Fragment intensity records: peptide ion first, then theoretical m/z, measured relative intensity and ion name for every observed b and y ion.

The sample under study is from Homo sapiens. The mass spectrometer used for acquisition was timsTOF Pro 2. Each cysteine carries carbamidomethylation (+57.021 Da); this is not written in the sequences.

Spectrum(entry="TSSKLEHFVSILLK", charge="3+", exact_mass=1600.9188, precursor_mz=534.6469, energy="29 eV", data=[(373.2809, 51, "y3"), (392.2034, 72, "b7++"), (465.7376, 58, "b8++"), (478.8000, 31, "y8++"), (486.3650, 44, "y4"), (558.7878, 100, "b10++"), (573.3970, 29, "y5"), (599.8633, 42, "y10++"), (615.3299, 13, "b11++"), (646.3406, 32, "b6"), (663.9108, 28, "y11++"), (671.8719, 67, "b12++"), (672.4655, 78, "y6"), (707.4268, 28, "y12++"), (750.9429, 62, "y13++"), (783.3995, 32, "b7"), (819.5339, 37, "y7"), (956.5928, 55, "y8"), (1116.5684, 60, "b10")])

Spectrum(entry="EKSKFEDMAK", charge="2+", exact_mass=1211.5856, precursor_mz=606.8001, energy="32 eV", data=[(349.1904, 63, "y3"), (464.2173, 34, "y4"), (593.2599, 18, "y5"), (620.3402, 45, "b5"), (740.3284, 33, "y6"), (868.4233, 100, "y7"), (955.4553, 76, "y8")])

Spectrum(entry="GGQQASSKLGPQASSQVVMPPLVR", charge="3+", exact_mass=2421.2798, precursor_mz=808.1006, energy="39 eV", data=[(442.2045, 54, "b5"), (484.3242, 53, "y4"), (570.2938, 100, "b12++"), (581.3770, 81, "y5"), (649.3284, 60, "b14++"), (712.4174, 19, "y6"), (783.4271, 56, "y15++"), (806.4079, 67, "b17++"), (811.4858, 35, "y7"), (910.5543, 68, "y8"), (1125.6449, 37, "y10")])

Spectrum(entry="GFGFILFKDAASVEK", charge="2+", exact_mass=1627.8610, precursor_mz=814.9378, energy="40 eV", data=[(276.1554, 43, "y2"), (409.1870, 100, "b4"), (462.2558, 72, "y4"), (522.2711, 85, "b5"), (533.2930, 85, "y5"), (604.3301, 41, "y6"), (719.3570, 76, "y7"), (847.4520, 24, "y8"), (994.5204, 96, "y9"), (1107.6045, 56, "y10"), (1424.7784, 22, "y13")])

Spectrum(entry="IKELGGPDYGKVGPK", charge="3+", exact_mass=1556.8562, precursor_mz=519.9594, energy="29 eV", data=[(242.1863, 48, "b2"), (244.1656, 48, "y2"), (301.1870, 33, "y3"), (371.2289, 18, "b3"), (400.2554, 16, "y4"), (432.2347, 48, "y8++"), (480.7611, 68, "y9++"), (484.3130, 40, "b4"), (509.2718, 73, "y10++"), (528.3504, 23, "y5"), (537.7825, 48, "y11++"), (585.3719, 48, "y6"), (594.3246, 36, "y12++"), (598.3559, 28, "b6"), (658.8459, 22, "y13++"), (722.8934, 34, "y14++"), (748.4352, 100, "y7"), (810.4356, 28, "b8"), (863.4622, 37, "y8"), (960.5149, 8, "y9"), (1017.5364, 33, "y10"), (1074.5579, 35, "y11"), (1187.6418, 9, "y12"), (1316.6844, 20, "y13")])

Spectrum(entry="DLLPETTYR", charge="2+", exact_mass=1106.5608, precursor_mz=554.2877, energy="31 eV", data=[(229.1183, 21, "b2"), (439.2299, 52, "y3"), (540.2776, 28, "y4"), (669.3203, 44, "y5"), (669.3454, 19, "b6"), (766.3730, 100, "y6"), (879.4570, 20, "y7")])

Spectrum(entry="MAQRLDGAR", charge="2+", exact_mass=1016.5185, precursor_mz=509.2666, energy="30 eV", data=[(303.1775, 100, "y3"), (331.1435, 51, "b3"), (418.2045, 28, "y4"), (487.2446, 49, "b4"), (531.2885, 99, "y5"), (600.3286, 13, "b5"), (715.3556, 84, "b6"), (772.3770, 51, "b7"), (815.4482, 69, "y7"), (843.4141, 60, "b8")])